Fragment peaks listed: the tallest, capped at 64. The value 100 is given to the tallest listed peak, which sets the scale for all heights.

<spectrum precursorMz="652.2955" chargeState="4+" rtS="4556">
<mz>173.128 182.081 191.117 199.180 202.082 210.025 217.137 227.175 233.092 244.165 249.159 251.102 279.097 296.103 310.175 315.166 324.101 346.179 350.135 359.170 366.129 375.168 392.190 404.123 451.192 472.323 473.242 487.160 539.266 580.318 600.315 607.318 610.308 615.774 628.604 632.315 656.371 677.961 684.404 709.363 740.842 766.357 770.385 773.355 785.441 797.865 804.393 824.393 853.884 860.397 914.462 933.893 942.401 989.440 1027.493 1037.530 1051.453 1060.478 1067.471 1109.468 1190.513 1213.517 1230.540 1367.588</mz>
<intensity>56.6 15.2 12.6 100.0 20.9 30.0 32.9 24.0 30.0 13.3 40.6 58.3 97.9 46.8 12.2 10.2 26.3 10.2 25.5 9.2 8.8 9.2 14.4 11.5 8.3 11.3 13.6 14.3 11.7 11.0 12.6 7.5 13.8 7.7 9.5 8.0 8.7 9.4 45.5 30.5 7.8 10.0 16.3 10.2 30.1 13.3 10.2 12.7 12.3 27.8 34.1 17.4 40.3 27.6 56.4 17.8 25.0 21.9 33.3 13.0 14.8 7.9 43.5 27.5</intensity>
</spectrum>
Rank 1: LIYDAFC[+57.0215]ENLHYNEDEKNYR
Match confidence: 0.99
PTMs: carbamidomethylation on C7; Intensity explained: 34%; Organism: Salmo salar; Neutral mass: 2605.153 Da; Order not fixed by the main ion series: Y3-D4, A5-F6, C7-E8, N13-E14, K17-R20
Labelled peaks:
a2	199.180
y9	1230.540
y14++	942.401
y8	1067.471
y5	709.363
y10	1367.588
internal-YDA	350.135
y16++	1051.453
b2	227.175
y14-NH3++	933.893
y18++	1190.513
y12++	797.865
b9-NH3	1109.468
y6	824.393
y13-NH3++	853.884
internal-C[+57.0215]EN	404.123
y4	580.318
y5-H2O++	346.179
y14+++	628.604
y9-NH3	1213.517
y11++	740.842
y9++	615.774

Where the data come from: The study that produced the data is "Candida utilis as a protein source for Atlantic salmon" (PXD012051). Organism(s): Salmo salar. Experimental condition: material: blood plasma. Digestion enzyme: trypsin. The mass spectrometer was Q Exactive.